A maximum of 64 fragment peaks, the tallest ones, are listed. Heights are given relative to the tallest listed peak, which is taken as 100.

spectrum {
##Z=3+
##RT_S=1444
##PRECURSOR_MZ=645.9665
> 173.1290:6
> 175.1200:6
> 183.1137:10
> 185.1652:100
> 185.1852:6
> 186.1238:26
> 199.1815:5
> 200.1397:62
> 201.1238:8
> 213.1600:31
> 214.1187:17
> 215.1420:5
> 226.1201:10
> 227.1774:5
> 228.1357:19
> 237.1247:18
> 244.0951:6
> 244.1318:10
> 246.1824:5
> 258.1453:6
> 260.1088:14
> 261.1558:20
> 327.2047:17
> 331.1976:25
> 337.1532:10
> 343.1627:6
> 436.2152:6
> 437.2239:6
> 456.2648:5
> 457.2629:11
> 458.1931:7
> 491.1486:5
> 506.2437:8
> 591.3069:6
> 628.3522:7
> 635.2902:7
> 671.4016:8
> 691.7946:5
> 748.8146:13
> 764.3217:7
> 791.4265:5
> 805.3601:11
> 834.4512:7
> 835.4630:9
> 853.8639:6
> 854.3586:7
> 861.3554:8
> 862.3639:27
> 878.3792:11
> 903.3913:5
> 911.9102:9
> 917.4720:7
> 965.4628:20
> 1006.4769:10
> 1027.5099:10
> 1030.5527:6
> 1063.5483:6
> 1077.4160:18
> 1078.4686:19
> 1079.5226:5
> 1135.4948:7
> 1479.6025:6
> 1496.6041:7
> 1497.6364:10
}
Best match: IVNIDDMEKNEENMNK [almost certain]
Chemical formula: C78H130N22O31S2
Explained intensity: 44%
Measured neutral mass: 1934.878 Da
Stretches of unproven order: D5-M7, N13-M14, N15-K16
Annotated peaks: a2 = 185.1652 | b2 = 213.1600 | y14²⁺ = 862.3639 | y2 = 261.1558 | b3 = 327.2047 | y12²⁺ = 748.8146 | y7 = 878.3792 | y13²⁺ = 805.3601 | y2-NH3 = 244.1318 | y8 = 1006.4769 | y15²⁺ = 911.9102 | y7-NH3 = 861.3554 | y4 = 506.2437 | int NIDD = 458.1931 | y12 = 1496.6041 | y6 = 764.3217 | y14-NH3²⁺ isotope = 854.3586 | y9 = 1135.4948 | y5 = 635.2902 | y14-NH3²⁺ = 853.8639 | int NID = 343.1627 | y12-NH3 = 1479.6025 | y15-NH3²⁺ = 903.3913 | int DDME = 491.1486

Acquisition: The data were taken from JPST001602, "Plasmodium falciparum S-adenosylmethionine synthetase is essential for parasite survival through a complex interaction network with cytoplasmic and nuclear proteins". Sample details: organism: Plasmodium falciparum; strain: NF54; extract: streptavidin pull-down of biotinylated proteins; method: nanoLC-MS/MS Orbitrap Exploris 480 DDA positive mode. Proteolysis was carried out with trypsin. Peptide fragmentation: HCD.